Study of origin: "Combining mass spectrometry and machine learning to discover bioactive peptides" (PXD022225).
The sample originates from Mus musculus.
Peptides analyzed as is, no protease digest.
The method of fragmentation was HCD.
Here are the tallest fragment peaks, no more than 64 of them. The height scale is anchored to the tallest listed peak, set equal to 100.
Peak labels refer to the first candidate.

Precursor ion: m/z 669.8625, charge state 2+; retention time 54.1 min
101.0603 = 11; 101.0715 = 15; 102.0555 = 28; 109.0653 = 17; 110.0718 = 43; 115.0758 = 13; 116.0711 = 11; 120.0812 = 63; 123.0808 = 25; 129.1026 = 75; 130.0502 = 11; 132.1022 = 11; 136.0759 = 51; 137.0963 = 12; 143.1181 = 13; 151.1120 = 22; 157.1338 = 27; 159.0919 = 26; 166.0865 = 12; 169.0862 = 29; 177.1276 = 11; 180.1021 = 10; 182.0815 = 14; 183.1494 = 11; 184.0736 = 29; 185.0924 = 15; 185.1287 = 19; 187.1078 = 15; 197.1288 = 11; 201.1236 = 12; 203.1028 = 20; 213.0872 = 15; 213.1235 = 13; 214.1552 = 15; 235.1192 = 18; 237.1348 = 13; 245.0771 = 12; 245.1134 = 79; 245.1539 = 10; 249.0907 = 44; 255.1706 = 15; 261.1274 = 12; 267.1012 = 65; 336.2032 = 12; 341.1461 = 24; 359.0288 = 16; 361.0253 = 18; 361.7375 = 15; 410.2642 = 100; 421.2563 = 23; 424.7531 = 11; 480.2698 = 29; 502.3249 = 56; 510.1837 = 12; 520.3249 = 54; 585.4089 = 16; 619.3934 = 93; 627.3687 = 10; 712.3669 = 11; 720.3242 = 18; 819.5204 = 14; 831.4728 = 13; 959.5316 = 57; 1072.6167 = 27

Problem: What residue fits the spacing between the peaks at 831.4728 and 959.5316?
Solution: The residue matching the gap of 128.0588 is glutamine (Q), residue mass 128.0586.

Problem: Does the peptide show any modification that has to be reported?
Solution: Modified: yes (oxidation on M11).

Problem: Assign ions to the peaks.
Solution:
267.1012	y_2 +M[+15.9949]T
720.3242	y_6
185.1287	b_2 +IA
421.2563	b_4 +VH
520.3249	b_5 +V
619.3934	b_6 +V
831.4728	b_8 +PD
959.5316	b_9 +Q
480.2698	b_9++
1072.6167	b_10 +L
102.0555	y_1-H2O
203.1028	y_2-CH4SO
249.0907	y_2-H2O
157.1338	a_2
336.2032	int(VHV)
341.1461	int(PDQ)
101.0715	Imm-Q
110.0718	Imm-H

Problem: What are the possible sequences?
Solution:
1. IAVHVVPDQLM[+15.9949]T - 99%

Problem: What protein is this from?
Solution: Macrophage migration inhibitory factor (Mif, P34884), residues 38 to 49.

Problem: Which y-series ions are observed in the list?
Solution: y2 and y6.